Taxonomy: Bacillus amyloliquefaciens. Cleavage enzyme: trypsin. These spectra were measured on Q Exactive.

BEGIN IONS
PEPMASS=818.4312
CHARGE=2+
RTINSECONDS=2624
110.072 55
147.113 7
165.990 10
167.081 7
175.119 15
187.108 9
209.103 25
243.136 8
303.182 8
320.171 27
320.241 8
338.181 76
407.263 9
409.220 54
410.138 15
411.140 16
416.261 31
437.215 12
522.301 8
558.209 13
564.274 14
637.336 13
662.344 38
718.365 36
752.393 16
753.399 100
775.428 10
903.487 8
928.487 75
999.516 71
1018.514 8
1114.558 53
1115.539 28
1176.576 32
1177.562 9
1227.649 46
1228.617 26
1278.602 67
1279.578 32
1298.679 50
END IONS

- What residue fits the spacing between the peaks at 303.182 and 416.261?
  The separation is 113.079, consistent with leucine or isoleucine (L/I) at residue mass 113.084.

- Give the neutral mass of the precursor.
  The value is 1634.848 Da, the product of (m/z − 1.00728) and 2.

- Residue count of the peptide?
  17 residues in total.

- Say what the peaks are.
  175.119 [y1 +R], 303.182 [y3 +GA], 416.261 [y4 +I], 928.487 [y10], 999.516 [y11 +A], 1114.558 [y12 +D], 1227.649 [y13 +L], 1298.679 [y14 +A], 718.365 [y15(2+) +H], 338.181 [b3 +SIH], 409.220 [b4 +A], 522.301 [b5 +L], 637.336 [b6 +D], 320.171 [b3-18], 187.108 [int VS], 209.103 [int HA], 437.215 [int HALD], 110.072 [immonium H]

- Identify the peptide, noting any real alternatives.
  SIHALDAPVSGGDIGAR (probable)